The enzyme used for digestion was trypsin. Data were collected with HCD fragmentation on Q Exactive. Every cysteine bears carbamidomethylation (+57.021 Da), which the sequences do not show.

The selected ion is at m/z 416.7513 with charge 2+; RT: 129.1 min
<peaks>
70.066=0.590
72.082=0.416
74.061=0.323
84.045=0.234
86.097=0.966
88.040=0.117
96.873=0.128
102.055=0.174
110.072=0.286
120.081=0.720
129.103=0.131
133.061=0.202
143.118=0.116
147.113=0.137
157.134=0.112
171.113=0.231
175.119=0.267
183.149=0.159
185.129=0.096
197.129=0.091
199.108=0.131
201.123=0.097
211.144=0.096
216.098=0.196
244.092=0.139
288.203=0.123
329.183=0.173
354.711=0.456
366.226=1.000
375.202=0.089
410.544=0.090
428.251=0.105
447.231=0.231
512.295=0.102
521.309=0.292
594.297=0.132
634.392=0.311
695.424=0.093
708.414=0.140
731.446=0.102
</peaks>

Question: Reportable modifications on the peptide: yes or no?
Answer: No, there is none to report.

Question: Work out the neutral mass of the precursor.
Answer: From (m/z − 1.00728) × 2 we get 831.488 Da.

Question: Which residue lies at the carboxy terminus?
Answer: K, lysine.

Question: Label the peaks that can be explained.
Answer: 147.113 is y(1) +K, 521.309 is y(4) +FNI, 634.392 is y(5) +L, 731.446 is y(6) +P, 366.226 is y(6)^2+, 199.108 is b(2) +TP, 129.103 is y(1)-18, 74.061 is a(1), 171.113 is a(2), 183.149 is int PL-28, 211.144 is int PL, 375.202 is int LFN, 70.066 is Imm-P, 86.097 is Imm-L/I, 120.081 is Imm-F

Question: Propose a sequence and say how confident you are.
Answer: {"TPLFNIK": "very high"}

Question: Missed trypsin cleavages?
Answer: There are none.